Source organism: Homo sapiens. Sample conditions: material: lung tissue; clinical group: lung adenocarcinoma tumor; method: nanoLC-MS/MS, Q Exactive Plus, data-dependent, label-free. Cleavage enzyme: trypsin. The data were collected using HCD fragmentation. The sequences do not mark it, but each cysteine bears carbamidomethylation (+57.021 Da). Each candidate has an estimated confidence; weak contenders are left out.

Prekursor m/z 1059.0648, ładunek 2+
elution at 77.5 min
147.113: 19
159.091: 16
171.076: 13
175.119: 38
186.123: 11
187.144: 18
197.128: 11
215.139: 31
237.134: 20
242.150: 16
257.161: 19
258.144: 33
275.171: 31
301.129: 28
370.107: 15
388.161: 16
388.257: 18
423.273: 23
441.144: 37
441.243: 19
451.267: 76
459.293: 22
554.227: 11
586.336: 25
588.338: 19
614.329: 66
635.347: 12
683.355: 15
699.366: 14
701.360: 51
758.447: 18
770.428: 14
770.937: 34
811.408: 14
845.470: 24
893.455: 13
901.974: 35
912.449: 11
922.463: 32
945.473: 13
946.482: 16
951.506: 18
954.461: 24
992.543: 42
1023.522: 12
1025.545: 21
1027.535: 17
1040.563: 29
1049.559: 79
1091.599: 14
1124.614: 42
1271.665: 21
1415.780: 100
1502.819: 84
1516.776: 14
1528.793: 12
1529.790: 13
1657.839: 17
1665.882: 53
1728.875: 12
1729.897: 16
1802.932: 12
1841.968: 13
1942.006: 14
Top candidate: TIVHYSPNLVFSGIEAIQK isolated at M+1
Match confidence: 90%
Formula: C98H154N24O28; Calculated monoisotopic mass: 2115.1364 Da; Explained intensity: 74%; Bond coverage: 15 of 18; From protein: Integrin alpha-1 (ITGA1, P56199); Protein positions: 857-875; Taxon: Homo sapiens
Interpreted peaks:
147.11: y1
187.14: a2
197.13: b2-18
215.14: b2
237.13: int. VH
242.15: int. IQ
257.16: y2-18
258.14: y2-17
275.17: y2
301.13: int. HY
388.16: int. HYS
388.26: y3
423.27: a4
451.27: b4
459.29: y4
586.34: a5
588.34: y5
614.33: b5
683.36: b6-18
699.37: b13-18(2+)
701.36: b6
758.45: y7
845.47: y8
893.46: y16-17(2+)
901.97: y16(2+)
912.45: b8
951.51: y17(2+)
992.54: y9
1025.55: b9
1049.56: precursor-18(2+)
1091.60: y10
1124.61: b10
1271.67: b11
1415.78: y13
1502.82: y14
1528.79: b14
1529.79: b14 13C
1657.84: b15
1665.88: y15
1728.88: b16
1802.93: y16
1841.97: b17